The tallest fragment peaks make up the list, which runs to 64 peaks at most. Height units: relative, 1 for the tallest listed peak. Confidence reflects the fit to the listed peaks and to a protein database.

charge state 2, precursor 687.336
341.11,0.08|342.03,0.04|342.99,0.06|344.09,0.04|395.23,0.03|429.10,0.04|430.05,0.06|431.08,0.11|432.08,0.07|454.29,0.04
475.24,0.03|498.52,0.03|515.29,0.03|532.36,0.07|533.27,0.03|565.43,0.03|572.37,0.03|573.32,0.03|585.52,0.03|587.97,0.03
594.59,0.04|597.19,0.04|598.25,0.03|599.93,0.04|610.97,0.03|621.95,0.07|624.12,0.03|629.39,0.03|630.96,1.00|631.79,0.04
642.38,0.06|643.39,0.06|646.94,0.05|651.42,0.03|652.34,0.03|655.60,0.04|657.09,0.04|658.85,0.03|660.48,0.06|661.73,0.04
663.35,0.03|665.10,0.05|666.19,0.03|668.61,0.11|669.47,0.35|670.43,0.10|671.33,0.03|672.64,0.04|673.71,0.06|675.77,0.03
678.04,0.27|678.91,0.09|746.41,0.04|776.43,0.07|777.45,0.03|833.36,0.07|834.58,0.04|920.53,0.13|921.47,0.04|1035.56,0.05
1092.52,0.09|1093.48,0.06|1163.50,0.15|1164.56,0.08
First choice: IPAGDSGPFGPSSGK
How sure: 99%
Not ruled out: none close
Molecular formula: C60H92N16O21
Theoretical neutral mass: 1372.6623 Da
Share of listed intensity explained: 47%
Observed mass: 1372.657 Da
Peak assignments: 454.29 is b5; 475.24 is y5; 515.29 is y6-NH3; 532.36 is y6; 533.27 is y6 iso1; 630.96 is y14++; 678.04 is precursor-H2O++; 776.43 is y8; 777.45 is y8 iso1; 833.36 is y9; 920.53 is y10; 921.47 is y10 iso1; 1035.56 is y11; 1092.52 is y12; 1093.48 is y12 iso1; 1163.50 is y13; 1164.56 is y13 iso1

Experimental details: The material is from Haloferax volcanii. Sample conditions: strain: H66; genotype: wild type; material: cells; extract: cytosolic fraction; medium: Hv-Ca medium with uracil; time: exponential phase (OD650 0.6-0.74). Peptides were generated by digestion with trypsin. For these measurements the instrument was LTQ Orbitrap Velos and fragmentation was done by CID. Fragment tolerance: 0.5 m/z.